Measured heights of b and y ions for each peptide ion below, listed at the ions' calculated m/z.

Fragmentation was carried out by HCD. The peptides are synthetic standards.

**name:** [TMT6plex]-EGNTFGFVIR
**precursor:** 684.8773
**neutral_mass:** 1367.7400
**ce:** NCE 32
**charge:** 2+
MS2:
175.119 : 100 "y1"
288.203 : 10 "y2"
359.213 : 40 "b1"
387.271 : 5 "y3"
416.234 : 8 "b2"
530.277 : 15 "b3"
534.340 : 2 "y4"
591.361 : 10 "y5"
631.325 : 25 "b4"
738.430 : 13 "y6"
778.393 : 17 "b5"
835.415 : 71 "b6"
839.477 : 12 "y7"
953.520 : 8 "y8"
982.483 : 82 "b7"
1010.542 : 51 "y9"
1081.552 : 61 "b8"
1194.636 : 31 "b9"
END

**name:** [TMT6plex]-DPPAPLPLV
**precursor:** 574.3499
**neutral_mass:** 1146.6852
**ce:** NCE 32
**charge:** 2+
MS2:
231.170 : 11 "y2"
328.223 : 72 "y3"
345.197 : 15 "b1"
441.307 : 1 "y4"
442.250 : 4 "b2"
538.360 : 2 "y5"
539.303 : 1 "b3"
610.340 : 59 "b4"
707.393 : 6 "b5"
820.477 : 100 "b6"
END

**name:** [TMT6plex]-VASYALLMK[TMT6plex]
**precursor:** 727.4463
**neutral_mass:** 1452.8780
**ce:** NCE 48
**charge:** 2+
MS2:
329.239 : 100 "b1"
376.276 : 54 "y1"
400.276 : 64 "b2"
487.308 : 77 "b3"
507.316 : 31 "y2"
620.400 : 14 "y3"
650.371 : 47 "b4"
721.408 : 58 "b5"
733.484 : 6 "y4"
804.521 : 3 "y5"
834.492 : 16 "b6"
947.576 : 3 "b7"
967.585 : 2 "y6"
END

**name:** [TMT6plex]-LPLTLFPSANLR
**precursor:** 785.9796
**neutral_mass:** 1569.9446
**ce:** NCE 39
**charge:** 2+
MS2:
175.119 : 14 "y1"
288.203 : 3 "y2"
343.254 : 100 "b1"
402.246 : 2 "y3"
440.307 : 5 "b2"
473.283 : 3 "y4"
553.391 : 6 "b3"
560.315 : 2 "y5"
654.439 : 11 "b4"
657.368 : 24 "y6"
767.523 : 14 "b5"
804.436 : 15 "y7"
914.591 : 11 "b6"
917.520 : 8 "y8"
1018.568 : 10 "y9"
1131.652 : 5 "y10"
1228.705 : 70 "y11"
1396.840 : 1 "b11"
END

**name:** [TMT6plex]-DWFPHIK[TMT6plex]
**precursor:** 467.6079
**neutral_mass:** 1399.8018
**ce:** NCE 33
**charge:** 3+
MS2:
313.713 : 25 "y3^2+"
345.197 : 19 "b1"
362.239 : 35 "y4^2+"
376.276 : 73 "y1"
435.774 : 1 "y5^2+"
456.732 : 28 "b5^2+"
489.360 : 100 "y2"
513.274 : 2 "b6^2+"
528.813 : 3 "y6^2+"
531.276 : 36 "b2"
626.419 : 29 "y3"
678.345 : 93 "b3"
723.471 : 12 "y4"
775.398 : 4 "b4"
912.457 : 2 "b5"
END